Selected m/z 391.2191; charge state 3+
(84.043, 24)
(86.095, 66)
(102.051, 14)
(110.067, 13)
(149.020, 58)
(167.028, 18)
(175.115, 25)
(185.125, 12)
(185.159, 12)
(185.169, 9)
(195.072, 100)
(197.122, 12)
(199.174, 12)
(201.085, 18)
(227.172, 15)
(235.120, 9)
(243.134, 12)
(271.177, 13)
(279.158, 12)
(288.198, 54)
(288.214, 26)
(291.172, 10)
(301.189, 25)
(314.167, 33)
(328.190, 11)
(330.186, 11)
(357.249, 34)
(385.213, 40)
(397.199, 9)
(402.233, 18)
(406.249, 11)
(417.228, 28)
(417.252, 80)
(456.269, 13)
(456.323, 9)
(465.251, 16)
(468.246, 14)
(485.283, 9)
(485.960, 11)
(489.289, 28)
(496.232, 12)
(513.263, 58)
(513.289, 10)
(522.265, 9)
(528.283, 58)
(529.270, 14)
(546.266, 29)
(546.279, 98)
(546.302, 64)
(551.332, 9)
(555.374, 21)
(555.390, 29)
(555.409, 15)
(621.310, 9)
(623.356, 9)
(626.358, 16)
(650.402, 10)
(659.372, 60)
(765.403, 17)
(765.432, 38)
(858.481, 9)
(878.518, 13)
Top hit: LAEAQIEELR (probable)
Modifications: none
Formula: C50H86N14O18
Monoisotopic mass: 1170.6245 Da
Precursor error: +9.4 ppm
Bonds covered: 8 of 9
Protein: Diablo IAP-binding mitochondrial protein (DIABLO, Q9NR28)
Protein's organism: Homo sapiens
Precursor neutral mass: 1170.635 Da
Residues whose order the peaks leave open: L1-A2
Ions assigned: [(175.115, "y1+"), (288.198, "y2+"), (417.252, "y3+"), (546.279, "y4+"), (659.372, "y5+"), (330.186, "y5++"), (858.481, "y7+"), (185.125, "b2+"), (314.167, "b3+"), (385.213, "b4+"), (513.263, "b5+"), (626.358, "b6+"), (271.177, "y2-NH3+"), (528.283, "y4-H2O+"), (529.270, "y4-NH3+"), (496.232, "b5-NH3+"), (201.085, "int AE"), (243.134, "int IE"), (84.043, "immonium E-H2O"), (86.095, "immonium L/I")]

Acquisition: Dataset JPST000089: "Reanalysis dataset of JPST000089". Biological source: Homo sapiens. The sample: strain: TIG-120; material: dermal fibroblast cells. Proteins were proteolysed with trypsin. The spectra were recorded on TripleTOF 5600.